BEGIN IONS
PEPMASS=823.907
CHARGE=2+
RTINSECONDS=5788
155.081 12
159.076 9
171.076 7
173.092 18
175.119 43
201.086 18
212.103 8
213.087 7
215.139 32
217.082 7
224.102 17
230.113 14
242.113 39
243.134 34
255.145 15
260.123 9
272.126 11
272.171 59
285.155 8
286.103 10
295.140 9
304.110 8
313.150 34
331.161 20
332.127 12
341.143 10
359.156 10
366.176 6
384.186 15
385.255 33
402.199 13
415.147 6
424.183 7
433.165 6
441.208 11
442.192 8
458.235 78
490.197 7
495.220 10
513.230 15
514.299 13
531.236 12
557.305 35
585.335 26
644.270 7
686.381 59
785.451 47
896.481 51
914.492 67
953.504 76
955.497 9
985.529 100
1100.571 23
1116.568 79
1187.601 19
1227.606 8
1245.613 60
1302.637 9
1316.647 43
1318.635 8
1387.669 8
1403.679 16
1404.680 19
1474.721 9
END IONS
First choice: ATSAAEMAEVTAEIPR
Confidence: 99%
Modifications: none
Elemental formula: C68H115N19O26S
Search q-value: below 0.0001
From protein: Nucleotidyltransferase/CBS/cyclic nucleotide-binding domain protein (SPO1809, Q5LSF9)
Residues: 275-290
Fragment ions: 155.081 (b2-H2O), 159.076 (int(SA)), 173.092 (b2), 175.119 (y1), 201.086 (int(AE)), 212.103 (int(SAA-H2O)), 230.113 (int(SAA)), 242.113 (b3-H2O), 255.145 (y2-NH3), 260.123 (b3), 272.171 (y2), 313.150 (b4-H2O), 331.161 (b4), 332.127 (int(AEM)), 359.156 (int(SAAE)), 384.186 (b5-H2O), 385.255 (y3), 402.199 (b5), 513.230 (b6-H2O), 514.299 (y4), 531.236 (b6), 585.335 (y5), 644.270 (b7-H2O), 686.381 (y6), 785.451 (y7), 896.481 (y8-H2O), 914.492 (y8), 985.529 (y9), 1116.568 (y10), 1227.606 (y11-H2O), 1245.613 (y11), 1316.647 (y12), 1474.721 (y14)
Looks chimeric with: IETDSFGPLEVPADR/2 at m/z 823.40, with 243.134 (b2), 458.235 (y4), 557.305 (y5), 953.504 (y9), 1100.571 (y10), 1187.601 (y11), 1302.637 (y12), 1403.679 (y13)

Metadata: The study covers Alteromonas macleodii and Ruegeria pomeroyi DSS-3. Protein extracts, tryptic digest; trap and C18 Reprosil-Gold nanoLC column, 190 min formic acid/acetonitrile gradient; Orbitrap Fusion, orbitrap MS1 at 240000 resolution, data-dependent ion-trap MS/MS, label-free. The sample: strain: DSS-3; material: cells; medium: acetate. Digest: trypsin. The mass spectrometer used for acquisition was Orbitrap Fusion.